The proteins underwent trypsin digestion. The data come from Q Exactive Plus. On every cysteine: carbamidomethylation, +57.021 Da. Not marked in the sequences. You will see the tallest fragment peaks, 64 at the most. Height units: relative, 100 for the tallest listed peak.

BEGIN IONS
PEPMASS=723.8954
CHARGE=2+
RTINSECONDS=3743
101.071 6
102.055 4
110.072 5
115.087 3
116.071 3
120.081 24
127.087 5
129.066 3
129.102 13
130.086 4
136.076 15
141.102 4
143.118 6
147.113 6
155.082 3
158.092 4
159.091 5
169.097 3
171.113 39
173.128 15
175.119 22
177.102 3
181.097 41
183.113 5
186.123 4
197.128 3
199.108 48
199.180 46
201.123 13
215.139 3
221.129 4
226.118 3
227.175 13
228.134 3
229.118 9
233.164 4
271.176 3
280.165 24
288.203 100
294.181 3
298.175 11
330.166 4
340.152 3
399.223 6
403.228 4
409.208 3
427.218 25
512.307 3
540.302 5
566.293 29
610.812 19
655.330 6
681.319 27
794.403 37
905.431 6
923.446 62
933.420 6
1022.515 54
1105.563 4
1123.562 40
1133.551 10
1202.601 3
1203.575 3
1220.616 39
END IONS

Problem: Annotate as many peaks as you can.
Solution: y(1) +R 175.119, y(2) +L 288.203, y(3) +D 403.228, y(4) +Y 566.293, y(5) +D 681.319, y(6) +I 794.403, y(7) +E 923.446, y(8) +V 1022.515, y(9) +T 1123.562, y(10) +P 1220.616, y(10)²⁺ 610.812, b(2) +LL 227.175, y(1)-NH3 158.092, y(2)-NH3 271.176, y(7)-H2O 905.431, y(10)-H2O 1202.601, a(2) 199.180, PT-CO internal 171.113, TV-CO internal 173.128, PT-H2O internal 181.097, TV-H2O internal 183.113, PT internal 199.108, TV internal 201.123, VE internal 229.118, PTV-H2O internal 280.165, PTV internal 298.175, TVE internal 330.166, PTVE internal 427.218, PTVEI internal 540.302, PTVEID internal 655.330, E immonium 102.055, Y immonium 136.076

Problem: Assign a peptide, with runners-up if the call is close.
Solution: LLPTVEIDYDLR
Conf.: 0.99
Also possible: none found

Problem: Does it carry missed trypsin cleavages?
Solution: None were missed.